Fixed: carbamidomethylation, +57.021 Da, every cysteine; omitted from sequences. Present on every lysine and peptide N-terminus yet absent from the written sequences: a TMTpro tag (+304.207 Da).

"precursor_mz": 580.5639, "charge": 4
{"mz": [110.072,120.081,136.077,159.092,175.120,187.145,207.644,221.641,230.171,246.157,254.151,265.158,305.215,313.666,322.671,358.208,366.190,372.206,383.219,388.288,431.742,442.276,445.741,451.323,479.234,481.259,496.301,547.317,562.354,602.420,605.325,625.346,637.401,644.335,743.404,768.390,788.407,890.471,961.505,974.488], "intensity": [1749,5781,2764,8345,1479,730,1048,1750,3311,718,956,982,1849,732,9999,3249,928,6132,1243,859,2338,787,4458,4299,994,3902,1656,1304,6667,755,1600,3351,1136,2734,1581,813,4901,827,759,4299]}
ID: HSDVFALGTIWYELHAR
Conf.: high
PTMs: only the fixed ones | Theoretical neutral mass: 2318.2132 Da | Precursor error: +5.7 ppm | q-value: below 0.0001 | From protein: Kinase suppressor of Ras 2 (Ksr2, Q3UVC0) | Protein positions: 855-871 | Precursor neutral mass: 2318.226 Da
Assignments:
110.072 immonium H
120.081 immonium F
136.077 immonium Y
159.092 immonium W
175.120 y1+
221.641 b1++
246.157 y2+
265.158 b2++
305.215 cleaved tag
313.666 b3-H2O++
322.671 b3++
366.190 y3-NH3+
372.206 b4++
383.219 y3+
442.276 b1+
445.741 b5++
479.234 y7-NH3++
481.259 b6++
496.301 y4+
625.346 y5+
644.335 b3+
743.404 b4+
788.407 y6+
890.471 b5+
961.505 b6+
974.488 y7+

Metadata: The sample was obtained from Mus musculus. Sample conditions: material: medial prefrontal cortex. The protein sample was treated with trypsin for digestion. Spectra from Orbitrap Fusion Lumos.